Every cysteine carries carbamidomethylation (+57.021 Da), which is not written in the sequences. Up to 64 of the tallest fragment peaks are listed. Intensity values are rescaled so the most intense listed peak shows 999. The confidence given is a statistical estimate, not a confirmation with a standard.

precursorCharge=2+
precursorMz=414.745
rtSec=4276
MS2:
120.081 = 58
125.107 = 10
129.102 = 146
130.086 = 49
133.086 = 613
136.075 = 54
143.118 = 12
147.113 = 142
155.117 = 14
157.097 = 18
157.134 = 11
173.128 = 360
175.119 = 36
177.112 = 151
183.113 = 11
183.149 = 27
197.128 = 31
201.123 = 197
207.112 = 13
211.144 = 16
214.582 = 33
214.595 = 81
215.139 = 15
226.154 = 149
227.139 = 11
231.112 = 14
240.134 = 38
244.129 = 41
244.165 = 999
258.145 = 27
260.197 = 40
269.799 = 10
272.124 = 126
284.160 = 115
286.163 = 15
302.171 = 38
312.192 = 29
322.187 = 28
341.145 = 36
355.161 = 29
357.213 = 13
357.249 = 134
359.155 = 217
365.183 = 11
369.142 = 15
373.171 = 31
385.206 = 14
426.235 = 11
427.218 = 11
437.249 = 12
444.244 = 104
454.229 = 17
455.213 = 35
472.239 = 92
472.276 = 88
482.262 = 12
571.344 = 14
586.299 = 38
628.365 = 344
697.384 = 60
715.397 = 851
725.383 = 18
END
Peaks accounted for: 129.102: y1-H2O, 130.086: y1-NH3, 147.113: y1, 157.097: int(GV), 173.128: a2, 183.113: b2-H2O, 183.149: int(LP-CO), 201.123: b2, 211.144: int(LP), 226.154: y2-H2O, 227.139: y2-NH3, 240.134: b3-H2O, 244.129: int(SGV), 244.165: y2, 258.145: b3, 272.124: int(GVD), 357.213: b4, 357.249: y3, 359.155: int(SGVD), 385.206: int(GVDL), 444.244: a5, 454.229: b5-H2O, 472.239: b5, 472.276: y4, 571.344: y5, 628.365: y6, 697.384: y7-H2O, 715.397: y7
Best hit: ISGVDLPK, secure
Elemental formula: C37H65N9O12
Theoretical neutral mass: 827.4753 Da
Bonds covered: 7 of 7

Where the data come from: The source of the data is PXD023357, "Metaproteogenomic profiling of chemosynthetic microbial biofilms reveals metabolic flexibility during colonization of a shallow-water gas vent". The sample: organism: microbial mat metagenome (Epsilon- and Gammaproteobacteria); material: filamentous microbial biofilm; setting: shallow-water marine gas vent, about 3 m depth; extract: total protein, Laemmli buffer and urea, in-gel trypsin digest; method: label-free nanoLC-MS/MS, C18, Q Exactive HF, data-dependent acquisition. Digest: trypsin.